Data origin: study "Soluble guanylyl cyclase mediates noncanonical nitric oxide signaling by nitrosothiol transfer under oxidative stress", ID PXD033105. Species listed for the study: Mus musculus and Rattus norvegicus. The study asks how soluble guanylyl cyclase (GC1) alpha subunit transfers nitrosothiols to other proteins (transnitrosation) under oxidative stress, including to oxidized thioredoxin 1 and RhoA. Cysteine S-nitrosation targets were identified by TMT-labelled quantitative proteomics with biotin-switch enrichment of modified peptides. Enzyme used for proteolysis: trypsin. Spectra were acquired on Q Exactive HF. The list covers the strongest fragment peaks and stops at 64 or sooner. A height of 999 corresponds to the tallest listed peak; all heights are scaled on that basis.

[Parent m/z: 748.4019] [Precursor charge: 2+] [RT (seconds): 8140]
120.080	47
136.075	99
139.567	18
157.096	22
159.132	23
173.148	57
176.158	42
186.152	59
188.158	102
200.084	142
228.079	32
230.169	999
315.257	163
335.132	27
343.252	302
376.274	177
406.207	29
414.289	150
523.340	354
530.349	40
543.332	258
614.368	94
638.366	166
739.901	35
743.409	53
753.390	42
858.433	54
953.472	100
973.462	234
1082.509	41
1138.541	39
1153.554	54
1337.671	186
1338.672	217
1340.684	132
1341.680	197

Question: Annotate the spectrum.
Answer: [(376.274, "y1 +K(+229.16)"), (523.340, "y2 +F"), (638.366, "y3 +D"), (753.390, "y4 +D"), (953.472, "y6 +AE"), (1082.509, "y7 +E"), (1153.554, "y8 +A"), (343.252, "b1 +(+229.16)-L"), (414.289, "b2 +A"), (543.332, "b3 +E"), (614.368, "b4 +A"), (743.409, "b5 +E"), (858.433, "b6 +D"), (973.462, "b7 +D"), (315.257, "a1"), (120.080, "imm F"), (230.169, "cleaved tag")]

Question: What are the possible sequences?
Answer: (+229.16)-LAEAEDDFK(+229.16) (confidence 99%)

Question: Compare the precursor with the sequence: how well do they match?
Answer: Calculated m/z: 748.4059; error: -5.3 ppm.

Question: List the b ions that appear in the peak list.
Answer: b1, b2, b3, b4, b5, b6 and b7.